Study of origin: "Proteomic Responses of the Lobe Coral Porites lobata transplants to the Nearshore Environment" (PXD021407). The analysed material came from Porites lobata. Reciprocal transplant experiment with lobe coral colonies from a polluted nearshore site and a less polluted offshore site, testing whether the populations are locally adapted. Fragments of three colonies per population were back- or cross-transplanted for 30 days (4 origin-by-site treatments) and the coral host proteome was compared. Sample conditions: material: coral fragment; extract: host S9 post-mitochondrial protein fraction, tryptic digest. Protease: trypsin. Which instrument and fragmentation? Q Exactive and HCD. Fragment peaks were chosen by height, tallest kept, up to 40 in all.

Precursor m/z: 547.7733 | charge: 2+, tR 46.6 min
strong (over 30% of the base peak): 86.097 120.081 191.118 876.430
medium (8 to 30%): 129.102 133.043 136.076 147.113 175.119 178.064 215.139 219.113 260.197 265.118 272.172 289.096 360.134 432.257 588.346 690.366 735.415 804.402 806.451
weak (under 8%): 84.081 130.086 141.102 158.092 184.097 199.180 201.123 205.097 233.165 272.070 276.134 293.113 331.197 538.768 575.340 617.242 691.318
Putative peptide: AFGEDSDIIK (confident)
Modifications: none; Elemental formula: C48H75N11O18; Mass error: +2.6 ppm; Share of listed intensity explained: 62%; Cleavages seen: 6 of 9; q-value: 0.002; Source protein: Aspartate aminotransferase (PLOB_00025903, A0ABN8RS65); Location: 144-153; Observed mass: 1093.532 Da; Specificity: one end was not made by the enzyme; Residues whose order the peaks leave open: A1-F2, S6-I8
Labelled peaks: 84.081 (Imm-K-NH3), 86.097 (Imm-L/I), 120.081 (Imm-F), 129.102 (y1-H2O), 130.086 (y1-NH3), 147.113 (y1), 191.118 (a2), 205.097 (int(FG)), 219.113 (b2), 260.197 (y2), 276.134 (b3), 538.768 (precursor-H2O 2+), 575.340 (y5), 690.366 (y6), 876.430 (y8)